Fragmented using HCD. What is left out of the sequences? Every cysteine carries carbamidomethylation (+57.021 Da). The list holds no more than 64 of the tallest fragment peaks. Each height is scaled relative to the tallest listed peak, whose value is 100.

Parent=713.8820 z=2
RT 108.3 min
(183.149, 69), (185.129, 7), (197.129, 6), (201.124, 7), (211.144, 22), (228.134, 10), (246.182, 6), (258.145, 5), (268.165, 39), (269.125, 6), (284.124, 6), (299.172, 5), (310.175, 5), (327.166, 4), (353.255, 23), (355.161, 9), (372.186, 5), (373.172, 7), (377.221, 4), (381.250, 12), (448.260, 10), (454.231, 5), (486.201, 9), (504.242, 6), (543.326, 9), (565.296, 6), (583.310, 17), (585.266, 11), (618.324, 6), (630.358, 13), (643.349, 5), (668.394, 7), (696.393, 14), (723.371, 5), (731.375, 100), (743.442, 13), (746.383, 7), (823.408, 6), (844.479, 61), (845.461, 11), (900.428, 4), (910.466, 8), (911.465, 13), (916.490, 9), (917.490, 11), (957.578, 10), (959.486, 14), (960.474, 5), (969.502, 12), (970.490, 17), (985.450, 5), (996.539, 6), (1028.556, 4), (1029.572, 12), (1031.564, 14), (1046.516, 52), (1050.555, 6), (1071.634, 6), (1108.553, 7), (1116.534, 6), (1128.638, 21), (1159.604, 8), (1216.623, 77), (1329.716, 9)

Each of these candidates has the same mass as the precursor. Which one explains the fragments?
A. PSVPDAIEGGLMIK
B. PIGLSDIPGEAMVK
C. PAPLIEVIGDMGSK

Answer: B
Looking at matched b and y ions, we get 1 for A, 15 for B and 1 for C.

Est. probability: 0.99
Fragment ions: 183.149 -> a(2), 201.124 -> internal-LS, 211.144 -> b(2), 246.182 -> y(2), 258.145 -> internal-GLS, 268.165 -> b(3), 284.124 -> internal-PGE, 353.255 -> a(4), 355.161 -> internal-PGEA, 373.172 -> internal-GLSD, 377.221 -> y(3), 381.250 -> b(4), 448.260 -> y(4), 486.201 -> internal-PGEAM, 565.296 -> b(6)-H2O, 583.310 -> b(6), 668.394 -> a(7), 696.393 -> b(7), 731.375 -> y(7), 959.486 -> y(9), 1046.516 -> y(10), 1050.555 -> b(11), 1159.604 -> y(11), 1216.623 -> y(12), 1329.716 -> y(13)